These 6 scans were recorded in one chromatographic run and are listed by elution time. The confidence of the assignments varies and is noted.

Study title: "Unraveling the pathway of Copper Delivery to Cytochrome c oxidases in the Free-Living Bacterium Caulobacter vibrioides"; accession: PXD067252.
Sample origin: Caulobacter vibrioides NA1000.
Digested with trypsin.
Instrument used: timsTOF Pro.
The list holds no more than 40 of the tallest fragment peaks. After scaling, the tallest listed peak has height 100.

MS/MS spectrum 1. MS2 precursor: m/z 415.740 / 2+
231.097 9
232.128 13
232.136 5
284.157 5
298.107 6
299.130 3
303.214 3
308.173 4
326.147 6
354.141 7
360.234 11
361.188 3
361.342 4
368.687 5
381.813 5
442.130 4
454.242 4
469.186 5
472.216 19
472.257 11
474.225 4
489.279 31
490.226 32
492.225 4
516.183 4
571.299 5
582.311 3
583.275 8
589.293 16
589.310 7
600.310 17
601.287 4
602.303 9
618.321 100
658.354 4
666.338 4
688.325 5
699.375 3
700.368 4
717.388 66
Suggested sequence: LVEADRK (prob. 85%); anything else (prob. 15%)
Mods: none; Calculated mass: 829.4658 Da
Peaks accounted for: y2 +RK 303.214, y4 +AD 489.279, y5 +E 618.321, y6 +V 717.388, y4-NH3 472.257, y5-H2O 600.310, y5-NH3 601.287, y6-H2O 699.375, y6-NH3 700.368, internal-EADR 472.216

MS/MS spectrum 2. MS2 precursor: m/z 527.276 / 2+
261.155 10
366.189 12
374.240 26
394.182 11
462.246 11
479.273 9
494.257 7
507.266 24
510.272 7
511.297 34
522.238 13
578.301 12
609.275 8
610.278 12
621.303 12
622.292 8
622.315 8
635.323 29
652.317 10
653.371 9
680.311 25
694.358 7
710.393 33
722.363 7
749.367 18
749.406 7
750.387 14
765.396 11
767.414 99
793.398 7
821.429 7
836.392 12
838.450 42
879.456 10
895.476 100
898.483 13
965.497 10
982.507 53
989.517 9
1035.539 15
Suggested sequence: none found

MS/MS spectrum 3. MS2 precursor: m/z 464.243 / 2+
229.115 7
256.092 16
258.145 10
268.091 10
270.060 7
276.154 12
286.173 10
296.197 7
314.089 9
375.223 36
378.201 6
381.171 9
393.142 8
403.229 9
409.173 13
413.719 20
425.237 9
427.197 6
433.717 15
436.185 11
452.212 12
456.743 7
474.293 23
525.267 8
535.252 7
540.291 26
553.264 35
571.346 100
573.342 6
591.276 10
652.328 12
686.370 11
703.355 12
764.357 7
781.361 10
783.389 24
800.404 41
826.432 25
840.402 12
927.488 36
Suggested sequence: unidentified

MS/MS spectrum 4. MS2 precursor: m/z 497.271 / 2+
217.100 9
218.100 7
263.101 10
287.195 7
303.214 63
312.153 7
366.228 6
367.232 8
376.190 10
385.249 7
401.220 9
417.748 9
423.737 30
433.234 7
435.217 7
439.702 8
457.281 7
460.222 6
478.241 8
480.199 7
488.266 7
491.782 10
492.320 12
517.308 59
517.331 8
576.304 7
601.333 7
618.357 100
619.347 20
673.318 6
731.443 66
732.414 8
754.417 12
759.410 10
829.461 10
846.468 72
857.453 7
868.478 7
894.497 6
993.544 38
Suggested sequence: not identified

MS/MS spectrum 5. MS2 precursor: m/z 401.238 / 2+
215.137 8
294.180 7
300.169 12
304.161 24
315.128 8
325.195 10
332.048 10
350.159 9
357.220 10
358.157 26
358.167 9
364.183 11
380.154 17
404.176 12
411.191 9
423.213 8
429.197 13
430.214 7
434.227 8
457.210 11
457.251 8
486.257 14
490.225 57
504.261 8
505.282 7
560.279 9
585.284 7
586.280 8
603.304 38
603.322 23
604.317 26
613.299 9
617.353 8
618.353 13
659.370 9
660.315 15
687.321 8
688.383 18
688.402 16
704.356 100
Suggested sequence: not identified

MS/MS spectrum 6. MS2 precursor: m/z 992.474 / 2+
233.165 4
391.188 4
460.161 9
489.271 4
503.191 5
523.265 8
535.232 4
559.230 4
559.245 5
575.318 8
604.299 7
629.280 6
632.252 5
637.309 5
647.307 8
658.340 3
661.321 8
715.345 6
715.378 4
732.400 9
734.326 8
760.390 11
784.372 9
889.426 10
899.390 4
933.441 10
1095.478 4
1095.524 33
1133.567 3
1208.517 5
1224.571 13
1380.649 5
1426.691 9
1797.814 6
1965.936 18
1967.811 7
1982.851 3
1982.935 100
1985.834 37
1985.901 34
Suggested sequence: no confident match